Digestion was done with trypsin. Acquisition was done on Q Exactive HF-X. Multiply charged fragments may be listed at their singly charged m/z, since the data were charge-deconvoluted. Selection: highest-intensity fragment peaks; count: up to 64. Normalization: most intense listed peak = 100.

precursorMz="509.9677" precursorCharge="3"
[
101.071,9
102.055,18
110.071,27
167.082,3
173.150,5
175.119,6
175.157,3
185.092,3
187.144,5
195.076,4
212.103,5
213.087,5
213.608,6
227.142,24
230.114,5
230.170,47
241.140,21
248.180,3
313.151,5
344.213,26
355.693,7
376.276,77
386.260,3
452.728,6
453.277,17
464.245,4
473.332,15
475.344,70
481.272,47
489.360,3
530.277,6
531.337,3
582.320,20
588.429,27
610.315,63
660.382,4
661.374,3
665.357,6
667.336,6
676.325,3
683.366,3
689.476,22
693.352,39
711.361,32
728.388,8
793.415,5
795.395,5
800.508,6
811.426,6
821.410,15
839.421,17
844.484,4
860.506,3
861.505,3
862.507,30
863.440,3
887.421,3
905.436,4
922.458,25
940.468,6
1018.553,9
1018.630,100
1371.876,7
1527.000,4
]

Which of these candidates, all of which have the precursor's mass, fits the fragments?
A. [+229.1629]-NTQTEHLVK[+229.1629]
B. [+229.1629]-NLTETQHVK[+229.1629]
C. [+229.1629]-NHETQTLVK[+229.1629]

Option: C; peptide: [+229.1629]-NHETQTLVK[+229.1629].

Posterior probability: 0.99
Assigned peaks: 101.071 is imm(Q) | 102.055 is imm(E) | 110.071 is imm(H) | 212.103 is internal-TQ-H2O | 230.114 is internal-TQ | 230.170 is tag ion | 241.140 is b2^2+ | 344.213 is b1 | 376.276 is y1 | 453.277 is a2 | 464.245 is b2-NH3 | 475.344 is y2 | 481.272 is b2 | 582.320 is a3 | 588.429 is y3 | 610.315 is b3 | 683.366 is a4 | 689.476 is y4 | 693.352 is b4-H2O | 711.361 is b4 | 800.508 is y5-NH3 | 811.426 is a5 | 821.410 is b5-H2O | 839.421 is b5 | 922.458 is b6-H2O | 940.468 is b6